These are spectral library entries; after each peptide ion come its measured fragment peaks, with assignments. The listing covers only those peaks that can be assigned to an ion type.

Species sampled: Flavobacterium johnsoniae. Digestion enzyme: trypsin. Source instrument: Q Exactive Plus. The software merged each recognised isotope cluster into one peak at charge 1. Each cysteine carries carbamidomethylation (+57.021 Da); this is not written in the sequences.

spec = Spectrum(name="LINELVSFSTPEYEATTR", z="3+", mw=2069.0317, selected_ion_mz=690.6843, data=[(199.11,5,"internal-TP"),(199.18,15,"a2"),(207.11,3,"internal-SF-CO"),(217.10,2,"internal-SF-H2O"),(227.10,15,"internal-PE"),(227.17,6,"b2"),(235.11,2,"internal-SF"),(243.13,2,"internal-EL"),(244.09,7,"internal-NE"),(357.17,12,"internal-INE"),(377.21,4,"y3"),(448.25,8,"y4"),(453.24,2,"b4-NH3"),(456.24,3,"internal-NELV"),(470.26,4,"b4"),(577.29,13,"y5"),(583.34,5,"b5"),(740.35,36,"y6"),(869.40,16,"y7"),(966.45,100,"y8"),(1067.51,2,"y9")])
Probability: 99%